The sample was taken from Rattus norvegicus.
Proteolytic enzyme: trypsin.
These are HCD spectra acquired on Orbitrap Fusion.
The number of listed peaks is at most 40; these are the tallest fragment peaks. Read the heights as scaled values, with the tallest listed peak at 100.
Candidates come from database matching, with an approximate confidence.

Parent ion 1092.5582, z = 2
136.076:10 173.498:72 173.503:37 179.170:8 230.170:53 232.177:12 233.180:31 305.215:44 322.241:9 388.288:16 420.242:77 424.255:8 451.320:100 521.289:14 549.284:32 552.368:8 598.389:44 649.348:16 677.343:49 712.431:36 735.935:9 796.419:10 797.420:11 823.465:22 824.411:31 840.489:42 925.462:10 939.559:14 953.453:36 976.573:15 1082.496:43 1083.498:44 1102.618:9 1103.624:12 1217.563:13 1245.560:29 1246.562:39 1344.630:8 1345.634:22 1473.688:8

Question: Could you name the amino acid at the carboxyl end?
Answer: K, lysine.

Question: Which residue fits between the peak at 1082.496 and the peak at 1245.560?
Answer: Gap: 163.064 | Match: tyrosine (Y) | Residue mass: 163.063

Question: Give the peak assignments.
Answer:
- 136.076: immonium Y
- 305.215: tag ion
- 420.242: b1
- 451.320: y1
- 521.289: a2
- 549.284: b2
- 598.389: y2
- 649.348: a3
- 677.343: b3
- 712.431: y3
- 796.419: a4
- 823.465: y4-NH3
- 824.411: b4
- 840.489: y4
- 925.462: a5
- 939.559: y5
- 953.453: b5
- 1082.496: b6
- 1083.498: b6 13C
- 1102.618: y6
- 1103.624: y6 13C
- 1217.563: a7
- 1245.560: b7
- 1246.562: b7 13C
- 1344.630: b8

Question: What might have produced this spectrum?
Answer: [+304.2071]-DEQFEEYVQNFK[+304.2071]
Chance of being right: 99%

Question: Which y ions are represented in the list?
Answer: y1, y2, y3, y4, y5 and y6.

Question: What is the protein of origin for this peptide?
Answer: Amphiphysin (Amph, O08838), residues 36 to 47 (shared; other genes: 1).

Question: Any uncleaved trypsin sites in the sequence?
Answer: None were missed.